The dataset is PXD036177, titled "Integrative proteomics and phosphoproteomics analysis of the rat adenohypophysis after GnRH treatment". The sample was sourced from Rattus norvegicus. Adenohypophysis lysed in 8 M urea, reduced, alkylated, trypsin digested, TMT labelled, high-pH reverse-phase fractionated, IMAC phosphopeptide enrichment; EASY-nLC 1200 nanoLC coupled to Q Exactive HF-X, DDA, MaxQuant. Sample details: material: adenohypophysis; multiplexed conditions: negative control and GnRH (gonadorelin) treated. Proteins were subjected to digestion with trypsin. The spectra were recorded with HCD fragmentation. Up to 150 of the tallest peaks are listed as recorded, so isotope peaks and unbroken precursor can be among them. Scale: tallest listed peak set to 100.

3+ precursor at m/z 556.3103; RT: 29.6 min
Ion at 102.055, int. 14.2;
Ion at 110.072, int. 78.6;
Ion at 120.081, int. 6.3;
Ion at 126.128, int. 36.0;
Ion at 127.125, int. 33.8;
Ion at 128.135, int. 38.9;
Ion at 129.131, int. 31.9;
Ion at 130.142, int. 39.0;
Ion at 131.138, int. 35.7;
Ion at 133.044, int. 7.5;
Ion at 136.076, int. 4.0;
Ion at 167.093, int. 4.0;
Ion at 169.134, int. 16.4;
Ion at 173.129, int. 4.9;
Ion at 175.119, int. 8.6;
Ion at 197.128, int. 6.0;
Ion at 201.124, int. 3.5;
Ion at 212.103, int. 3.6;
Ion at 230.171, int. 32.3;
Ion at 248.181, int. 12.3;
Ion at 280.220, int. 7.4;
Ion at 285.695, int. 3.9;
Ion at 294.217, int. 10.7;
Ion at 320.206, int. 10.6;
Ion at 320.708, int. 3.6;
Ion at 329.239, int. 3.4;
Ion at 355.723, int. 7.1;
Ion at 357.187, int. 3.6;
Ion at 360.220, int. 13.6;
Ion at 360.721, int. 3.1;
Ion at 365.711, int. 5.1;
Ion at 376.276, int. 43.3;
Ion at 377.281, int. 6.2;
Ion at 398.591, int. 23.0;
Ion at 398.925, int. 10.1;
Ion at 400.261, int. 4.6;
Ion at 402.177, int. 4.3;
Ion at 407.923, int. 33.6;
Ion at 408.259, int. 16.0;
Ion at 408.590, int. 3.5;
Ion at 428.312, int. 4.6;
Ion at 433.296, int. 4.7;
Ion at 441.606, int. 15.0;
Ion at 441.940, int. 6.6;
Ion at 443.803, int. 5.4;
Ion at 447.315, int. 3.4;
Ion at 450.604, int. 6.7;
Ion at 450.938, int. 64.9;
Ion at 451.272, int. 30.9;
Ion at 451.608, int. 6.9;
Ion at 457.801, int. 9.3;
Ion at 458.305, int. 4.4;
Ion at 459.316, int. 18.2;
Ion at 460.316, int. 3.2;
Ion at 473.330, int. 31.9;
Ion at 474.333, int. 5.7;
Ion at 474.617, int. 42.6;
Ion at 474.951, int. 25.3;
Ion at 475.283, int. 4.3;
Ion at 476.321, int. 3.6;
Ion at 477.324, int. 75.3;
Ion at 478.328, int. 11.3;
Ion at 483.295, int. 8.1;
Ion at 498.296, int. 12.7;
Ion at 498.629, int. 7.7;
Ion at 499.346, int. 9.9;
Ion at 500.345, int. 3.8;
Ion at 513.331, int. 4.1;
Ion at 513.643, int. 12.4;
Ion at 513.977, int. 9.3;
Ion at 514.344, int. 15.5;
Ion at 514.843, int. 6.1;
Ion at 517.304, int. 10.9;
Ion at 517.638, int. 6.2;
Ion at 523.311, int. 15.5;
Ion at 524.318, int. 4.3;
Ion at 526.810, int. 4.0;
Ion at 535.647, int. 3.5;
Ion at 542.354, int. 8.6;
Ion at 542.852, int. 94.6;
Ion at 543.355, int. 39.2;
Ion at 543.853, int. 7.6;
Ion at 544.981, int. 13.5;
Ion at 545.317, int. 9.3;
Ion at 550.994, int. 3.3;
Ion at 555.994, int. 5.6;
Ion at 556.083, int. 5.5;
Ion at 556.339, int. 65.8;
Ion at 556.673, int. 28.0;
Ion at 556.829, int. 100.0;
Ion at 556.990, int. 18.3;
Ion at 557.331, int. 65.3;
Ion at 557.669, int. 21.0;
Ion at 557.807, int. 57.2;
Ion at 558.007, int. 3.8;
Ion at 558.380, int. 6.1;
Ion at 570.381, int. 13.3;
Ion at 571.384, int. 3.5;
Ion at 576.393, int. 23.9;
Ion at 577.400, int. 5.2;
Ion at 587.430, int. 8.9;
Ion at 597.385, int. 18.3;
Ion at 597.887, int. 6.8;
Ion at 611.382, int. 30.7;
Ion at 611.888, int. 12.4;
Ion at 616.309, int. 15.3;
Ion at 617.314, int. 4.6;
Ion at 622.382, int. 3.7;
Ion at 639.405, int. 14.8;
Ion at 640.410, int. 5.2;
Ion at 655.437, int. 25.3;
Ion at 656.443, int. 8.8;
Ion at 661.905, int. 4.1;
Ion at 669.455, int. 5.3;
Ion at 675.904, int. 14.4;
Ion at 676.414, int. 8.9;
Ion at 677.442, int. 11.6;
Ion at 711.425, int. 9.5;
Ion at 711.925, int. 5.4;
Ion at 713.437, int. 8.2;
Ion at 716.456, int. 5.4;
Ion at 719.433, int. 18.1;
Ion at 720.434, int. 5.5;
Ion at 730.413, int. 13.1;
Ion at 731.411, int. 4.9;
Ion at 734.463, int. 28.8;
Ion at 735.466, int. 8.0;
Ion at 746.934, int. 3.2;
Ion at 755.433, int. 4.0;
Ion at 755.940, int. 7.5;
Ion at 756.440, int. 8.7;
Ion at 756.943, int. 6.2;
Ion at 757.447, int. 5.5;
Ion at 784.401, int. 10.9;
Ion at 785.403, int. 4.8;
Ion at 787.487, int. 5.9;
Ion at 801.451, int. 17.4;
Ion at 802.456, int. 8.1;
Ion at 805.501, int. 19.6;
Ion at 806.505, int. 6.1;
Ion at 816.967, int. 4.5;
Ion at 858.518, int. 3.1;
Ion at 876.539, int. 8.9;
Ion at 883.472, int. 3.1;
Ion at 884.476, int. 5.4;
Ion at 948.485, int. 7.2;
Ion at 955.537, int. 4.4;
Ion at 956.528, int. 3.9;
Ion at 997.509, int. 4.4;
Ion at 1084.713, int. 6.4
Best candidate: [TMT6plex]-VVAAC[Carbamidomethyl]AM[Oxidation]PVM[Oxidation]K[TMT6plex]
P(correct): 90%
PTMs: a TMT 6/10/11-plex tag on the N-terminus, carbamidomethylation on C5, oxidation on M7, oxidation on M10 and a TMT 6/10/11-plex tag on K11 | Monoisotopic mass: 1665.9022 Da | Error: +4.1 ppm | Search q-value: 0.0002
Fragment annotation:
tag reporter: 126.128
tag reporter: 127.125
tag reporter: 128.135
tag reporter: 129.131
tag reporter: 130.142
tag reporter: 131.138
immonium C(cam): 133.044
tag ion: 230.171
b1: 329.239
y4^2: 360.220
y4^2 M+1: 360.721
y1: 376.276
y1 M+1: 377.281
b2: 428.312
y2-CH4SO: 459.316
y2-CH4SO M+1: 460.316
b3: 499.346
b3 M+1: 500.345
y2: 523.311
y2 M+1: 524.318
y3-CH4SO: 558.380
b4: 570.381
b4 M+1: 571.384
y3: 622.382
y4-CH4SO: 655.437
y4-CH4SO M+1: 656.443
y4: 719.433
y4 M+1: 720.434
b5: 730.413
b5 M+1: 731.411
b6: 801.451
b6 M+1: 802.456
b7: 948.485